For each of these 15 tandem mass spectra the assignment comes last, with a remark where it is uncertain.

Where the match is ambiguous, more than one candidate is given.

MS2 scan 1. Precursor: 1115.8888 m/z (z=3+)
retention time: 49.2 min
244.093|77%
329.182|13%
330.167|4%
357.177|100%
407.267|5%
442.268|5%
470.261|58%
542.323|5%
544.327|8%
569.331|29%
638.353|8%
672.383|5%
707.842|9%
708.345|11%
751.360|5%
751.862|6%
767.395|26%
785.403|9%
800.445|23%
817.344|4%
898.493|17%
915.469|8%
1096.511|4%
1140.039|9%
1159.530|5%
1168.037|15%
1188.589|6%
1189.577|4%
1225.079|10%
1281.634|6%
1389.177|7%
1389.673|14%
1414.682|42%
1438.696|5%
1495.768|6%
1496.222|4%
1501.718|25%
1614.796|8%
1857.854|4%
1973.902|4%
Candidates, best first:
- [+57.0215]-ADIIVSELLGSFADNELSPEC[+57.0215]LDGAQHFLK | 75%
Assignments: 357.177 is b3, 244.093 is b2, 470.261 is b4, 1414.682 is y12, 569.331 is b5, 767.395 is b7-H2O, 1501.718 is y13, 800.445 is y7, 898.493 is b8, 1168.037 is y21(2+), 329.182 is a3, 708.345 is y12(2+) isotope, 785.403 is b7, 707.842 is y12(2+), 915.469 is y8, 1614.796 is y14, 638.353 is b6-H2O, 544.327 is y4, 1188.589 is y10, 751.862 is y13(2+) isotope, 751.360 is y13(2+), 1438.696 is y26(2+), 407.267 is y3, 442.268 is a4, 672.383 is y5, 1159.530 is y21-NH3(2+), 330.167 is SEL internal

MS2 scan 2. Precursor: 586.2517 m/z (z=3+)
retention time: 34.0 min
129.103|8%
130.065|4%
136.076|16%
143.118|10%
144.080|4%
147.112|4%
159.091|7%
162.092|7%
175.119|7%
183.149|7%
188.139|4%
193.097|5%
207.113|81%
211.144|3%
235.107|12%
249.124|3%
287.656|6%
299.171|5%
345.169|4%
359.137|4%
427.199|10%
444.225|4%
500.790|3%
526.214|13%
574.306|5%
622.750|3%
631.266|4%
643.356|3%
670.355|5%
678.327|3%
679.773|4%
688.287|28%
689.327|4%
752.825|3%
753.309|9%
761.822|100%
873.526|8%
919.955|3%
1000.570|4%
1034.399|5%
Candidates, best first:
- SFFD[-18.0106]NISC[+57.0215]DDNRER | 40%
Assignments: 761.822 is y12(2+), 207.113 is a2, 688.287 is y11(2+), 526.214 is y8(2+), 235.107 is b2, 753.309 is y12-NH3(2+), 175.119 is y1, 287.656 is y4(2+), 1034.399 is y8-NH3, 574.306 is y4, 679.773 is y11-NH3(2+), 631.266 is y10-NH3(2+), 345.169 is y5(2+), 689.327 is y5, 359.137 is FD[-18.0106]N internal

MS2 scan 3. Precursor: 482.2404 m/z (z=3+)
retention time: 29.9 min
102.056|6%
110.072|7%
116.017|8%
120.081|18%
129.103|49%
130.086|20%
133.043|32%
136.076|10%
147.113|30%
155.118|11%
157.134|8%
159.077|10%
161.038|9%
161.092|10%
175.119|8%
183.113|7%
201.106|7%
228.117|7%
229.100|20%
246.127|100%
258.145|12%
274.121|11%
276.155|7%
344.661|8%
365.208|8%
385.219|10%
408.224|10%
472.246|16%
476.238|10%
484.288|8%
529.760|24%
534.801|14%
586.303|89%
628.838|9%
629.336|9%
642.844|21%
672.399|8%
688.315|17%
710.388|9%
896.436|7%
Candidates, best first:
- C[+57.0215]LLDRVPEE[+57.0215]EK | 35%
- C[+57.0215]LLDRVPE[+57.0215]EEK | 35%
The fragments leave the site open.
Assignments for the first candidate: 246.127 is a2, 586.303 is y9(2+), 129.103 is y1-H2O, 133.043 is a1, 147.113 is y1, 529.760 is y8(2+), 642.844 is y10(2+), 130.086 is y1-NH3, 688.315 is y5, 472.246 is y7(2+), 258.145 is y2-H2O, 274.121 is b2, 476.238 is parent-H2O(3+), 385.219 is LDR internal, 484.288 is LDRV internal, 344.661 is y5(2+), 276.155 is y2, 102.056 is E immonium

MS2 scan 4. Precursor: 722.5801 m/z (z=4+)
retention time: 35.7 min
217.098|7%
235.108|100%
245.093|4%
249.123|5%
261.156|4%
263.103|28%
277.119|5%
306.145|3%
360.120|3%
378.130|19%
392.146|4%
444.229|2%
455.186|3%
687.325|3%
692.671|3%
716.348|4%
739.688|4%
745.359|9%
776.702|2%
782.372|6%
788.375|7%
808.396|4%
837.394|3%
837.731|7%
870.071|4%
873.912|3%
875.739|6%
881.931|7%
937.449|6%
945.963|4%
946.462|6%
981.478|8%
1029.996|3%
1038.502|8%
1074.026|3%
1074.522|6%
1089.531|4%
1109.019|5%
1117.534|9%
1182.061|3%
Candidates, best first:
- DFDFESANAQFNKEEIDREFH[+57.0215]NK | 45%
- DFDFESANAQFNKEEIDRE[+57.0215]FHNK | 20%
The fragments leave the site open.
Assignments for the first candidate: 235.108 is a2, 263.103 is b2, 378.130 is b3, 745.359 is y18(3+), 1117.534 is y18(2+), 1038.502 is y16(2+), 981.478 is y15(2+), 881.931 is y13(2+), 788.375 is y19(3+), 837.731 is y20(3+) isotope, 946.462 is y14(2+) isotope, 875.739 is y21(3+), 937.449 is y14-NH3(2+), 1074.522 is y17(2+) isotope, 249.123 is FE-CO internal, 1109.019 is y18-NH3(2+), 277.119 is FE internal, 808.396 is y12(2+), 945.963 is y14(2+), 261.156 is y2, 716.348 is y17(3+), 392.146 is DFE internal, 245.093 is b2-H2O, 837.394 is y20(3+), 1074.026 is y17(2+), 1029.996 is y16-NH3(2+), 692.671 is y16(3+), 687.325 is y10(2+), 1182.061 is y19(2+), 360.120 is b3-H2O, 444.229 is y6(2+)

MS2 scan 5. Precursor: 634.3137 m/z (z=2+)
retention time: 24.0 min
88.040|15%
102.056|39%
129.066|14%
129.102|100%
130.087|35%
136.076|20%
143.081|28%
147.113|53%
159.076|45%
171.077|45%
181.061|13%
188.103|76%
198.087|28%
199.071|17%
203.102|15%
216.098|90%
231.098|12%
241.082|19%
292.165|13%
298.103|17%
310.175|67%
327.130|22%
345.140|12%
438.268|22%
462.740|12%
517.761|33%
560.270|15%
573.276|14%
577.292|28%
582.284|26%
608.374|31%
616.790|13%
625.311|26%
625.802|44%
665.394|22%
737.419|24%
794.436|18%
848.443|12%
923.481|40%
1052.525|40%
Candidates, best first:
- NTEE[+57.0215]EGLKYK | 40%
- NTEEE[+57.0215]GLKYK | 30%
The fragments leave the site open.
Assignments for the first candidate: 129.102 is y1-H2O, 216.098 is b2, 188.103 is a2, 310.175 is y2, 147.113 is y1, 625.802 is parent-NH3(2+), 1052.525 is y8, 923.481 is y7, 102.056 is E immonium, 130.087 is y1-NH3, 517.761 is y8-H2O(2+), 608.374 is y5, 577.292 is y9(2+), 198.087 is b2-H2O, 625.311 is parent-H2O(2+), 737.419 is y6, 438.268 is y3, 327.130 is b3-H2O, 136.076 is Y immonium, 199.071 is b2-NH3, 203.102 is TE-CO internal, 292.165 is y2-H2O, 345.140 is b3, 231.098 is TE internal

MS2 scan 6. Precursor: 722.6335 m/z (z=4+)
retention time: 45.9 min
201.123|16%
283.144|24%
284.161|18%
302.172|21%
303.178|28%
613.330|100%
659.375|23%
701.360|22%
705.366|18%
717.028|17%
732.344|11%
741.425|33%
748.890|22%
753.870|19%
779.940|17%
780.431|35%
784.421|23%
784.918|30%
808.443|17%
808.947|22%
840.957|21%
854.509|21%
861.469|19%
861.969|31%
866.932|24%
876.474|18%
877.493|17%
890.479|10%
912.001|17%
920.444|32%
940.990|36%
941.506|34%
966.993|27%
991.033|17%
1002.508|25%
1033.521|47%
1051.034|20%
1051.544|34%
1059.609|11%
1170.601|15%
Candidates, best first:
- TSIIATISPASLNLEETLSTLEYAH[+57.0215]R | 25%
- TSIIATISPASLNLEETLSTLE[+57.0215]YAHR | 15%
The fragments leave the site open.
Assignments for the first candidate: 1051.544 is y18(2+) isotope, 966.993 is y16(2+), 1002.508 is y17(2+), 866.932 is y14(2+), 302.172 is b3, 1051.034 is y18(2+), 284.161 is b3-H2O, 732.344 is y5

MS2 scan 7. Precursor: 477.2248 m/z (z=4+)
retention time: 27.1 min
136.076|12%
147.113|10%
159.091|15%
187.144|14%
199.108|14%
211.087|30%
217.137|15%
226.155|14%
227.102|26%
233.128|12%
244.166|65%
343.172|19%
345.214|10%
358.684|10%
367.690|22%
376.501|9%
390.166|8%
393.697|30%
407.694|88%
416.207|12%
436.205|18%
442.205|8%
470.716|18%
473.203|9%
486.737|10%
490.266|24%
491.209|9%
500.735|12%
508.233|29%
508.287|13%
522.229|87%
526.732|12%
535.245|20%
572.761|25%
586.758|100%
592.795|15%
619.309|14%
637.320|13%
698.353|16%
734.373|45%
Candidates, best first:
- RNREEEWD[+57.0215]PEYTPK | 65%
- RNREEE[+57.0215]WDPEYTPK | 5%
The fragments leave the site open.
Assignments for the first candidate: 586.758 is b8(2+), 407.694 is b6(2+), 244.166 is y2, 734.373 is y6, 227.102 is PE internal, 490.266 is y4-H2O, 367.690 is y6(2+), 343.172 is b5(2+), 159.091 is W immonium, 199.108 is TP internal, 619.309 is y5-H2O, 226.155 is y2-H2O, 637.320 is y5, 500.735 is b7(2+), 136.076 is Y immonium, 147.113 is y1, 345.214 is y3, 358.684 is y6-H2O(2+), 390.166 is PEY internal

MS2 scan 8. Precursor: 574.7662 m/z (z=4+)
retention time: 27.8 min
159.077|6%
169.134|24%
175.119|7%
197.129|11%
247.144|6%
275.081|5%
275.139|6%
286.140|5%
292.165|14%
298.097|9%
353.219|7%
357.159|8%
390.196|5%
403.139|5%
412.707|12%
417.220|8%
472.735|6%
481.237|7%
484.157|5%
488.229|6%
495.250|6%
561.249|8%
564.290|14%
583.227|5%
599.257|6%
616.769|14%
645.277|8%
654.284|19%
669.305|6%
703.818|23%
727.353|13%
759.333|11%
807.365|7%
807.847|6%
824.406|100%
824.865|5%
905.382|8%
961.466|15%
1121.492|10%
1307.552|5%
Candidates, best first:
- YKPVC[+57.0215]NQVE[+57.0215]C[+57.0215]HPYFNQR | 90%
Error: +1.9 ppm; Stretches of unproven order: Y1-K2, P3-C5, N6-Q7, N15-Q16
Assignments: 824.406 is y6, 169.134 is PV-CO internal, 703.818 is y10(2+), 654.284 is y9(2+), 961.466 is y7, 292.165 is b2, 564.290 is y4, 727.353 is y5, 412.707 is y6(2+), 759.333 is y11-NH3(2+), 197.129 is PV internal, 1121.492 is y8, 298.097 is C[+57.0215]H internal, 417.220 is y3, 357.159 is PVC[+57.0215] internal, 645.277 is y9-H2O(2+), 561.249 is y8(2+), 175.119 is y1, 481.237 is y7(2+), 599.257 is PVC[+57.0215]NQ internal, 275.139 is b2-NH3, 495.250 is b8(2+), 286.140 is VE[+57.0215] internal, 1307.552 is y9, 583.227 is VE[+57.0215]C[+57.0215]H internal, 824.865 is y12(2+), 403.139 is C[+57.0215]NQ internal, 275.081 is C[+57.0215]N internal

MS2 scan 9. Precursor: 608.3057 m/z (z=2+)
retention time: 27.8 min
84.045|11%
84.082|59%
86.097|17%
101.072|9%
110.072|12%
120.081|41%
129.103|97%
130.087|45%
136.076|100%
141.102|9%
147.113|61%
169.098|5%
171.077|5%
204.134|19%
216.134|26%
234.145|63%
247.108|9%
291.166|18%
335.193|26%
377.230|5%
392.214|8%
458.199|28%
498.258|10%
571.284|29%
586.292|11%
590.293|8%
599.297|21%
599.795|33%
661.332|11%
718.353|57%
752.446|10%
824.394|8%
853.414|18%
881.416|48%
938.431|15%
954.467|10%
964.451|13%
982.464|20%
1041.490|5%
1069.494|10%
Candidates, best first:
- RE[+57.0215]DIFYTSK | 45%
- RED[+57.0215]IFYTSK | 20%
- [+57.0215]-REDIFYTSK | 5%
The fragments leave the site open.
Assignments for the first candidate: 136.076 is Y immonium, 129.103 is y1-H2O, 234.145 is y2, 147.113 is y1, 84.082 is K-NH3 immonium, 718.353 is b5, 881.416 is b6, 130.087 is y1-NH3, 120.081 is F immonium, 599.795 is parent-NH3(2+), 571.284 is b4, 458.199 is b3, 335.193 is y3, 216.134 is y2-H2O, 599.297 is parent-H2O(2+), 982.464 is b7, 86.097 is L/I immonium, 964.451 is b7-H2O, 498.258 is y4, 1069.494 is b8, 954.467 is a7, 1041.490 is y8-H2O

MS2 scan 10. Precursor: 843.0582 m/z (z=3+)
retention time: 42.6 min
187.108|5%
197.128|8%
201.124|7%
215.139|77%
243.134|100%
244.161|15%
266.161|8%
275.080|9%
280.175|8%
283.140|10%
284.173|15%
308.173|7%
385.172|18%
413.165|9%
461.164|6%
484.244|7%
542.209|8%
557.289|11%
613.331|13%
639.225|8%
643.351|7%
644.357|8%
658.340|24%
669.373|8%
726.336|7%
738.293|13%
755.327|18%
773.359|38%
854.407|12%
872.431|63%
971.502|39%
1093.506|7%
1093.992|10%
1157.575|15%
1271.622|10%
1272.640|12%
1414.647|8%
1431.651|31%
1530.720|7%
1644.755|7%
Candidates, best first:
- LEVSD[-18.0106]DLENVC[+57.0215]NWVVDTC[+57.0215]LHK | 40%
- LEVSDD[-18.0106]LENVC[+57.0215]NWVVDTC[+57.0215]LHK | 40%
The fragments leave the site open.
Assignments for the first candidate: 243.134 is b2, 215.139 is a2, 872.431 is y7, 971.502 is y8, 773.359 is y6, 1431.651 is y11, 658.340 is y5, 284.173 is y2, 1157.575 is y9, 854.407 is y7-H2O, 557.289 is y4, 1271.622 is y10, 413.165 is EVSD[-18.0106] internal, 275.080 is C[+57.0215]N internal, 1414.647 is y11-NH3, 266.161 is y2-H2O, 1644.755 is y13, 1530.720 is y12, 461.164 is C[+57.0215]NW internal, 187.108 is VS internal

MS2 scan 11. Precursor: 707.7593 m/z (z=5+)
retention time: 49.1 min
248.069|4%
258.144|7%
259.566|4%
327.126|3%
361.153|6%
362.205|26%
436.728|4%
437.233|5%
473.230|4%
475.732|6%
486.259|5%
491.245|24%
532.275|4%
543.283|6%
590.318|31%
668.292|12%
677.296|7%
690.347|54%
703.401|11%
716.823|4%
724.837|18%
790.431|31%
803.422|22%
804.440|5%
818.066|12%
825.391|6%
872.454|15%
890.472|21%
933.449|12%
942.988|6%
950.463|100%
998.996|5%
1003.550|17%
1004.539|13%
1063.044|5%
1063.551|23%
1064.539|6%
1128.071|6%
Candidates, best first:
- KELDGFLSILC[+57.0215]NNLHELQENTIC[+57.0215]SLVESQK picked at isotope +3 | 95%
Protein match: Kinesin-like protein KIF11 (KIF11, P52732); Stretches of unproven order: K1-E2, L3-D4, L10-L17, E19-T21, S28-K30
Assignments: 950.463 is y8, 690.347 is b6, 790.431 is y7, 590.318 is y5, 362.205 is y3, 491.245 is y4, 1063.551 is y9, 803.422 is b7, 890.472 is b8, 1003.550 is b9, 872.454 is b8-H2O, 933.449 is y8-NH3, 703.401 is y6, 258.144 is b2, 361.153 is IC[+57.0215]S internal, 543.283 is b5, 475.732 is y8(2+), 998.996 is b17(2+), 437.233 is b8-H2O(2+) isotope, 1063.044 is b18(2+), 486.259 is b4, 473.230 is y4-H2O, 436.728 is b8-H2O(2+), 532.275 is y9(2+), 248.069 is C[+57.0215]S internal

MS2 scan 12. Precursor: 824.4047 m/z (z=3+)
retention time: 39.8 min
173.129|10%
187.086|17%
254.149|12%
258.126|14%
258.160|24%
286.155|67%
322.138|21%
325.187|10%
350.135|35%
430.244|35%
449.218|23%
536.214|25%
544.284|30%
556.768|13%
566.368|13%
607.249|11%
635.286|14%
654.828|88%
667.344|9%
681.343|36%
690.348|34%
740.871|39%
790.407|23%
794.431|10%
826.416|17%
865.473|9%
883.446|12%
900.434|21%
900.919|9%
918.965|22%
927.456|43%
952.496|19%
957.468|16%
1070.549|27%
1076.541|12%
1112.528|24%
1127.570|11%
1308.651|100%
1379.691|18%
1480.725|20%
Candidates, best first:
- VWYE[+57.0215]WAVTAPVC[+57.0215]SAIHNPTGR | 90%
Error: +2.9 ppm; Protein match: Protein arginine N-methyltransferase 5 (PRMT5, O14744); Stretches of unproven order: V1-W2, W5-A6, P10-V11, P18-R21
Assignments: 1308.651 is y12, 654.828 is y12(2+), 286.155 is b2, 740.871 is y14(2+), 681.343 is y6, 430.244 is y4, 350.135 is YE[+57.0215] internal, 690.348 is y13(2+), 544.284 is y5, 536.214 is WYE[+57.0215] internal, 258.160 is a2, 1112.528 is y10, 790.407 is y15(2+), 449.218 is b3, 918.965 is y17(2+), 322.138 is YE[+57.0215]-CO internal, 1480.725 is y14, 952.496 is y9, 1379.691 is y13, 635.286 is b4, 258.126 is WA internal, 556.768 is y10(2+), 607.249 is YE[+57.0215]WA internal, 794.431 is y7, 865.473 is y8

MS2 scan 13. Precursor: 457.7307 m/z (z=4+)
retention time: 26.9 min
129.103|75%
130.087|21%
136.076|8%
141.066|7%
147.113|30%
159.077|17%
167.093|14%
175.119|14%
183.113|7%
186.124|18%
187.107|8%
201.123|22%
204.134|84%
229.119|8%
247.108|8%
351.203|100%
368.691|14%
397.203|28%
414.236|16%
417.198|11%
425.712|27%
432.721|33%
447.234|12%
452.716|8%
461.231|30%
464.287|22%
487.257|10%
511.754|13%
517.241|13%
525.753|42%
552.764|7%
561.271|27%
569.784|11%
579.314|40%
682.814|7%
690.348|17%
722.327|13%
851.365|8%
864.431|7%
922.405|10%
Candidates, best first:
- KAVDQH[+57.0215]NAEAQDIFGK | 50%
- KAVDQHNAE[+57.0215]AQDIFGK | 20%
The fragments leave the site open.
Assignments for the first candidate: 351.203 is y3, 204.134 is y2, 129.103 is y1-H2O, 525.753 is b9(2+), 579.314 is y5, 147.113 is y1, 461.231 is b8(2+), 425.712 is b7(2+), 561.271 is b10(2+), 201.123 is DI-CO internal, 464.287 is y4, 130.087 is y1-NH3, 186.124 is y2-H2O, 690.348 is y6-NH3, 414.236 is b4, 368.691 is b6(2+), 517.241 is b9-NH3(2+), 417.198 is b11(3+), 452.716 is b8-NH3(2+), 229.119 is DI internal, 187.107 is y2-NH3, 682.814 is b12(2+), 183.113 is b2-NH3, 552.764 is b10-NH3(2+)

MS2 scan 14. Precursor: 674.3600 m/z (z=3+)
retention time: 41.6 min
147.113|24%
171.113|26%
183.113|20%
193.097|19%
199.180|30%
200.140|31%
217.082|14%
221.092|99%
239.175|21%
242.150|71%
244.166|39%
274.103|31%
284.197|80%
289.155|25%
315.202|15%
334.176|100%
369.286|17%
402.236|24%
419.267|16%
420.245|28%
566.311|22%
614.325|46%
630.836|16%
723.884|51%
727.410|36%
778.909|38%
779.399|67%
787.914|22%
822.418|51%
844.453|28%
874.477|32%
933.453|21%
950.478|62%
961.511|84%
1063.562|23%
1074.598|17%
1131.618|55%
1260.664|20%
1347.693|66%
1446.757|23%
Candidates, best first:
- YGLLQVSEGLSFLH[+57.0215]SSVK | 90%
Error: -2.4 ppm; Protein match: SCY1-like protein 2 (SCYL2, Q6P3W7); Stretches of unproven order: Y1-G2, S15-V17
Assignments: 334.176 is b3, 221.092 is b2, 961.511 is y8, 284.197 is GLL internal, 242.150 is LQ internal, 779.399 is y14-NH3(2+), 1347.693 is y12, 1131.618 is y10, 723.884 is y13(2+), 614.325 is y5, 778.909 is y14-H2O(2+), 727.410 is y6, 874.477 is y7, 274.103 is SEG internal, 844.453 is y15(2+), 420.245 is y4, 171.113 is GL internal, 402.236 is y4-H2O, 147.113 is y1, 1446.757 is y13, 566.311 is y10(2+), 787.914 is y14(2+), 1260.664 is y11, 193.097 is a2, 1074.598 is y9, 630.836 is y11(2+), 315.202 is y3-H2O, 217.082 is SE internal

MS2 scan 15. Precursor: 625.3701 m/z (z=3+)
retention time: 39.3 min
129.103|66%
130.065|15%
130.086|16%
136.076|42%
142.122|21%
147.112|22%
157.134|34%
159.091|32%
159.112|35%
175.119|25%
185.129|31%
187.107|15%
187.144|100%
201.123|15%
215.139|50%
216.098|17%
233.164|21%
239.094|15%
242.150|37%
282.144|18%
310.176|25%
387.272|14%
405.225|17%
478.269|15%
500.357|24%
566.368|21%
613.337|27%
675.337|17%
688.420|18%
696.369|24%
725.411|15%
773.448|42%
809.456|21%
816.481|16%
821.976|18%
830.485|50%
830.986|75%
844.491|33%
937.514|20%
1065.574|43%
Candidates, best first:
- LTPLH[+57.0215]LAVQAGSEIIVR | 85%
Error: +5.3 ppm; Protein match: Rabankyrin-5 (ANKFY1, Q9P2R3); Stretches of unproven order: L1-T2, P3-L4, L6-Q9, G11-E13, I15-V16
Assignments: 187.144 is a2, 830.986 is y15(2+) isotope, 215.139 is b2, 830.485 is y15(2+), 773.448 is y7, 844.491 is y8, 175.119 is y1, 310.176 is b5(2+), 500.357 is y4, 821.976 is y15-NH3(2+), 216.098 is AGS internal, 405.225 is PLH[+57.0215] internal, 478.269 is y9-NH3(2+), 725.411 is y13(2+), 387.272 is y3

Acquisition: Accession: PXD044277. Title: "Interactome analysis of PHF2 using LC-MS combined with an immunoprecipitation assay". Source species: Homo sapiens. The study seeks proteins that interact with the histone demethylase PHF2 in liver cancer cells. HepG2 cells expressing Flag/SBP-tagged PHF2 were lysed, and PHF2 complexes were pulled down with either anti-Flag or streptavidin affinity beads, then identified by LC-MS/MS. Sample details: strain: HepG2; material: cells; genotype: overexpression of Flag/SBP-tagged PHF2; extract: anti-Flag affinity pull-down; treatment: bait: Flag/SBP-PHF2. Proteolysis: trypsin. Measured on Q Exactive (HCD).